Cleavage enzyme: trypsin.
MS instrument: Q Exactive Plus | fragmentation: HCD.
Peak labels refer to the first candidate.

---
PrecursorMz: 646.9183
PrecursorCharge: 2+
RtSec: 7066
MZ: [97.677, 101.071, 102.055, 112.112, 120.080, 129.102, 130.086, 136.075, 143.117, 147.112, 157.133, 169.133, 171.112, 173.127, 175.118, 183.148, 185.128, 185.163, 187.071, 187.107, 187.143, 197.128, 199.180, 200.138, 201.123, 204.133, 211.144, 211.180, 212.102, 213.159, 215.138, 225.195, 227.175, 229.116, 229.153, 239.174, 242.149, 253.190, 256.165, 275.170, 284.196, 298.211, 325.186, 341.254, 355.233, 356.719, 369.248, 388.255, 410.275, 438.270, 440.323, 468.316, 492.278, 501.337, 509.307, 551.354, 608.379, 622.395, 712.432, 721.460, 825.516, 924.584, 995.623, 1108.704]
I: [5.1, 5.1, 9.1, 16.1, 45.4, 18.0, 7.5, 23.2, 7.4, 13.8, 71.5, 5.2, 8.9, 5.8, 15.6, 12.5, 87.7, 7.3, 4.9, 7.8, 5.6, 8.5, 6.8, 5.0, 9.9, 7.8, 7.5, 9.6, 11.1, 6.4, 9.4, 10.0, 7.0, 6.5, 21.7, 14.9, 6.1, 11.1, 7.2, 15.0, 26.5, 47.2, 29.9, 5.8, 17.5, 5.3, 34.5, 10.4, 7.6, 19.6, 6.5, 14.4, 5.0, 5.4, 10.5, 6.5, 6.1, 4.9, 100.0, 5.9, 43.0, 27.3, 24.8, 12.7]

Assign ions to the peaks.
y1 at 147.112 | y2 at 204.133 | y3 at 275.170 | y4 at 388.255 | y5 at 501.337 | y7 at 712.432 | y7(2+) at 356.719 | y8 at 825.516 | y9 at 924.584 | y10 at 995.623 | y11 at 1108.704 | b2 at 185.128 | b3 at 298.211 | b4 at 369.248 | b5 at 468.316 | y1-H2O at 129.102 | y1-NH3 at 130.086 | y2-NH3 at 187.107 | a2 at 157.133 | a4 at 341.254 | a5 at 440.323 | int. AV-CO at 143.117 | int. AV at 171.112 | int. LP-CO at 183.148 | int. VL-CO at 185.163 | int. IL-CO at 199.180 | int. LP at 211.144 | int. PN at 212.102 | int. VL at 213.159 | int. IL at 227.175 | int. IAG at 242.149 | int. LAV at 284.196 | int. LPN at 325.186 | int. LIAG at 355.233 | int. LPNL at 438.270 | int. PNLIA at 509.307

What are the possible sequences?
AILAVLPNLIAGK (0.99)

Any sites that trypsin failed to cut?
None present.

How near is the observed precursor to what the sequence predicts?
m/z calculated: 646.9187. Resulting error: -0.5 ppm.

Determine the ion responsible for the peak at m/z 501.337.
The ion observed at m/z 501.337 is y5. It represents the last 5 residues (LIAGK), charge 1+.